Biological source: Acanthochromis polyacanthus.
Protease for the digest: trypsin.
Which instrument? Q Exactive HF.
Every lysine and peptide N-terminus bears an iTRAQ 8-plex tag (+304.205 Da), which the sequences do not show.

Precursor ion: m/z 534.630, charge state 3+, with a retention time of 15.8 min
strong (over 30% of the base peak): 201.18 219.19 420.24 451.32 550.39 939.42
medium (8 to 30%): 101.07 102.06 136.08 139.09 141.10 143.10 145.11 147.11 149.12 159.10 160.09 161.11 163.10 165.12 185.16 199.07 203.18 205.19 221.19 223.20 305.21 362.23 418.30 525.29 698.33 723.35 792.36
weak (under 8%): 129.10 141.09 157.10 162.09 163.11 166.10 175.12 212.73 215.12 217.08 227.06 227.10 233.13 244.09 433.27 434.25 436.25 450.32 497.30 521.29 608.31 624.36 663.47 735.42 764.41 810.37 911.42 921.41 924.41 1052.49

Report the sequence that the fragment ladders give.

Neutral mass 1600.868 Da (precursor m/z 534.630, 3+).

With water plus a proton (19.018) as the starting point, the y ladder from the C-terminus reads:
y1 451.32: +432.30 = K(+304.21)
y2 550.39: +99.07 = V
y3 663.47: +113.08 = L/I
Subtract the last y ion from the whole peptide (MH+): 938.41 = unidentified residues

The b series is read from the N-terminus and starts from a proton (1.007):
b1 420.24: +419.23 = D with the terminal +304.21
b2 521.29: +101.05 = T
b3 608.31: +87.02 = S
b4 723.35: +115.04 = D
b5 810.37: +87.02 = S
b6 939.42: +129.05 = E
b7 1052.49: +113.07 = L/I
(MH+ - H2O) less the final b ion: 531.37 = a gap (could be K(+304.21) + V, in either order)

Record: peptide DTSDSELVK, matched; mass 1600.877 Da, calculated. These steps cannot tell L from I.

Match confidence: near certain
Fragment annotation:
y1 451.32
b1 420.24
b6 939.42
y2 550.39
immonium E 102.06
cleaved tag 305.21
b4 723.35
b5-H2O 792.36
a6 911.42
b5 810.37
b2 521.29
b3 608.31
b6-H2O 921.41
b7 1052.49
y3 663.47